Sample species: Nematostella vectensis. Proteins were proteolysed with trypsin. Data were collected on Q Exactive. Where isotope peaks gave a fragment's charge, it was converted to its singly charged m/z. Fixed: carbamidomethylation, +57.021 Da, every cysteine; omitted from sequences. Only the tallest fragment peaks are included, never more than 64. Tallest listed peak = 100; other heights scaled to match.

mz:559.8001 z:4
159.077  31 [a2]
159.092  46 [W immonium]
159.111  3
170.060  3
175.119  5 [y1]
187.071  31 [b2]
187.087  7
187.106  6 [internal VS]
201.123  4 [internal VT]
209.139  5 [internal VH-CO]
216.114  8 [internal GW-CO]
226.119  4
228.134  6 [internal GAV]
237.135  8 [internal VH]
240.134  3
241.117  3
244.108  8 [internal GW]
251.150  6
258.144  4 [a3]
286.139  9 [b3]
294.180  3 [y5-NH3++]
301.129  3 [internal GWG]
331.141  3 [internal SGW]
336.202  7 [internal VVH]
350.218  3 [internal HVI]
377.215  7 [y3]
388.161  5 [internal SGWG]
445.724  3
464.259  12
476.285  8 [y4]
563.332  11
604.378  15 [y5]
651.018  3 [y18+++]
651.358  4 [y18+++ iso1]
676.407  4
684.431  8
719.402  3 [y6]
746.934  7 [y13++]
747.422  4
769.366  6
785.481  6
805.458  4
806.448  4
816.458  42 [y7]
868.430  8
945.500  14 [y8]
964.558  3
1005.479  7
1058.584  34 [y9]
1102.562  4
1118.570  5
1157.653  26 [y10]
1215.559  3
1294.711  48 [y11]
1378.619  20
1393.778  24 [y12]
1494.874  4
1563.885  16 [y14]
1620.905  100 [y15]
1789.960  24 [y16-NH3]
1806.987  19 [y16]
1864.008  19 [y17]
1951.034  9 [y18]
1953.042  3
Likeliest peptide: DAVSGWGAVVHVIEPDKVTTR (prob. 0.99)
Elemental formula: C99H158N28O31 | Mass error: +2.9 ppm | Explained intensity: 81% | Bonds covered: 18 of 20 | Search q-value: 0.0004 | Source protein: Proteasome subunit beta (NEMVEDRAFT_v1g99390, A7S085) | Taxon: Nematostella vectensis | Precursor neutral mass: 2235.171 Da | Residues the ladder does not order: D1-A2